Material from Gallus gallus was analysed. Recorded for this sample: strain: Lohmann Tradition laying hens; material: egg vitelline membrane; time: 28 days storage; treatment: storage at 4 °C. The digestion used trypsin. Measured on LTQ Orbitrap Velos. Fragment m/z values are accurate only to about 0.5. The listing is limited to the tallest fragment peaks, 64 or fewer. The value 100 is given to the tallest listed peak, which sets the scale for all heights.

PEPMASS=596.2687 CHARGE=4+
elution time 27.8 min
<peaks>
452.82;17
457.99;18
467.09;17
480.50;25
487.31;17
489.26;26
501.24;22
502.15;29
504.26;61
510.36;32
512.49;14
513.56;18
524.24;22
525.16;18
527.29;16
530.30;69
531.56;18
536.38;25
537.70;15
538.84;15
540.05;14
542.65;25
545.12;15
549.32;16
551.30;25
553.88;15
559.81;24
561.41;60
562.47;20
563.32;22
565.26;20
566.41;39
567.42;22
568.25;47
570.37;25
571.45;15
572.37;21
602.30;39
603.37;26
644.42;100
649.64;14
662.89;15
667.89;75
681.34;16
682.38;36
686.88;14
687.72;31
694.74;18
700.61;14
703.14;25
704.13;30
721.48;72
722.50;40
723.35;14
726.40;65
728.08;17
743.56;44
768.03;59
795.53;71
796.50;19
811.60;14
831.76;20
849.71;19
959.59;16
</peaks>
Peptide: RYC[+57.0215]LSDHSC[+57.0215]PGAEKC[+57.0215]C[+57.0215]LLR
Confidence in the match: 0.99
Molecular formula: C96H156N32O31S4
Theoretical neutral mass: 2381.0497 Da
Matched intensity: 29%
Protein: WAP four-disulfide core domain 2 (WFDC2, A0A8V0YTD7)
Location: 75-93
Precursor neutral mass: 2381.046 Da
Fragment assignments: 510.36 (b8++) | 530.30 (y13+++) | 553.88 (y9++) | 561.41 (y4) | 562.47 (y4 13C) | 602.30 (y10++) | 682.38 (y11++) | 703.14 (b12++) | 721.48 (y5) | 722.50 (y5 13C) | 795.53 (b6) | 796.50 (b6 13C) | 831.76 (b14++) | 849.71 (y6)